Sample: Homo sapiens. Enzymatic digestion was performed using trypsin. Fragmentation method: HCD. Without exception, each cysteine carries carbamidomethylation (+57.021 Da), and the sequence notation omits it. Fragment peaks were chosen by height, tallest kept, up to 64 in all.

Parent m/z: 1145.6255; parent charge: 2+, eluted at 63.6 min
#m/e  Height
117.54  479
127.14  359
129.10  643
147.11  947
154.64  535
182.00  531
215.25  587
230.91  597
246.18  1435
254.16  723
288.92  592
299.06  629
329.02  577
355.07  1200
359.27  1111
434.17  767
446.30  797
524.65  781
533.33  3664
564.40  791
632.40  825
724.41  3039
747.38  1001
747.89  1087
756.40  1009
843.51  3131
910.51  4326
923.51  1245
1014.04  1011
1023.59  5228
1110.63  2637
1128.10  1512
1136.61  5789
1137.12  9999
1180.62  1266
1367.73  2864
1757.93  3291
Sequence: RPSGNLVSVLSGAEGSFVSSLVK, probability 0.99
Modifications: none; Theoretical neutral mass: 2289.2329 Da; Precursor error: +1.6 ppm; Intensity explained: 80%; Cleavages seen: 13 of 22; Source protein: Regenerating islet-derived protein 3-alpha (REG3A, Q06141); Taxon: Homo sapiens; Stretches of unproven order: R1-P2, S3-V7, S8-V9, G12-E14, G15-S16
Fragment annotation: 147.11 y1+; 246.18 y2+; 359.27 y3+; 446.30 y4+; 533.33 y5+; 632.40 y6+; 923.51 y9+; 1180.62 y12+; 254.16 b2+; 724.41 b7+; 910.51 b9+; 1023.59 b10+; 1110.63 b11+; 1367.73 b14+; 756.40 b16++; 1757.93 b18+; 129.10 y1-H2O+; 747.38 b16-H2O++; 747.89 b16-NH3++; 1014.04 b21-H2O++; 1136.61 prec-H2O++; 1137.12 prec-NH3++